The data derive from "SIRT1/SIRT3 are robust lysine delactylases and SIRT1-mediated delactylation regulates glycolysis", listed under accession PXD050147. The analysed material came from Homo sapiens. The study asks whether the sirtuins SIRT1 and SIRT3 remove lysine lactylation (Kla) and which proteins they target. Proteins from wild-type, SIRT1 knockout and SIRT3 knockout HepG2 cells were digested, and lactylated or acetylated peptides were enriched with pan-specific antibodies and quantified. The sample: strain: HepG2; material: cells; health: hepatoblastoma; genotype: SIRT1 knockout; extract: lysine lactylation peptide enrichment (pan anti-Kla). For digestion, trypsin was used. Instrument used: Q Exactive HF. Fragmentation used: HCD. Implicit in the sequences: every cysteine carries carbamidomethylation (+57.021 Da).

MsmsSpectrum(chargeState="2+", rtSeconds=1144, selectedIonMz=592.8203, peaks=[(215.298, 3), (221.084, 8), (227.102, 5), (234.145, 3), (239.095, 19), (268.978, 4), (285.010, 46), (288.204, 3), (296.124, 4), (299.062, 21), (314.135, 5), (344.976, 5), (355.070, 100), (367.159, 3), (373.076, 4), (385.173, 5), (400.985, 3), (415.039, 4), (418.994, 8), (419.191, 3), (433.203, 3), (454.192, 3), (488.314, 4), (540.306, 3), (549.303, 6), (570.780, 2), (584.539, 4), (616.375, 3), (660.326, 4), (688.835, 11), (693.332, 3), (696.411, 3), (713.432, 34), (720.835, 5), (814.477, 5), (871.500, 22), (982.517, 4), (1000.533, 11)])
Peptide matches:
  SPEGTPQK(+72.02)IR | very likely
PTMs: lactylation on K8; Formula: C50H85N15O18; Calculated monoisotopic mass: 1183.6197 Da; Share of listed intensity explained: 30%; Bonds covered: 8 of 9; Protein: Zinc finger C3HC-type protein 1 (ZC3HC1, Q86WB0); Taxon: Homo sapiens
Annotation: 288.20 -> y2; 488.31 -> y3; 616.38 -> y4; 713.43 -> y5; 814.48 -> y6; 871.50 -> y7; 1000.53 -> y8; 549.30 -> y9^2; 314.14 -> b3; 696.41 -> y5-17; 982.52 -> y8-18; 540.31 -> y9-18^2; 296.12 -> b3-18; 454.19 -> b5-18; 385.17 -> internal PEGT